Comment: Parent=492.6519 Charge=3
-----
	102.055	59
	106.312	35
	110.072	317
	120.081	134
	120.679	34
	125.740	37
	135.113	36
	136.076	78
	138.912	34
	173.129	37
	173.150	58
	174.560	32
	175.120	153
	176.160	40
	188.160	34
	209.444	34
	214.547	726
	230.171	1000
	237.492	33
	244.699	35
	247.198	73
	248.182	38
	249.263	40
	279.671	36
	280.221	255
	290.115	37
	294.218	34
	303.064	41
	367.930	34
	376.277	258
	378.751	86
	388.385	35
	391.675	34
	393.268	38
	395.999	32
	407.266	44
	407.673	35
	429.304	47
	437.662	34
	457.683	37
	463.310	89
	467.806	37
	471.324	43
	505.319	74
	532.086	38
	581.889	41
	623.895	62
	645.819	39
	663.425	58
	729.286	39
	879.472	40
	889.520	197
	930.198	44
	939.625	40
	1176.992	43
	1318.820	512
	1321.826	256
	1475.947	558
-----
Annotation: 376.28 -> y1 +K[+229.1629], 463.31 -> y2 +S, 663.43 -> y4 +SL, 889.52 -> y6 +PE, 294.22 -> b1++ +[+229.1629]-K[+229.1629], 407.27 -> b3++ +PE, 1475.95 -> prec, 102.06 -> imm(E), 230.17 -> cleaved tag
Peptide candidates:
1) [+229.1629]-K[+229.1629]PESLSK[+229.1629] | highly likely, 90%
Elemental formula: C58[13C]12H121N12[15N]3O18
Precursor error: +0.7 ppm
Bond coverage: 4 of 6
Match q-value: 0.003
Protein: Uncharacterized protein C19orf47 (C19orf47, Q8N9M1)
Position in protein: 343-349
Organism: Homo sapiens
Observed mass: 1474.934 Da
Residues whose order the peaks leave open: P2-E3, S4-L5

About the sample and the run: Organism of origin: Homo sapiens. Recorded for this sample: strain: iPSC line with NKX2-1 GFP and SFTPC tdTomato reporters; material: iPSC-derived alveolar epithelial type 2 cells; genotype: doxycycline-inducible KRAS G12D in AAVS1; extract: whole proteome; tmt mix: doxycycline vs vehicle. Proteolytic enzyme: trypsin. Data acquired on Q Exactive HF-X. Fragment m/z values are singly charged equivalents where a charge could be assigned, and as recorded otherwise.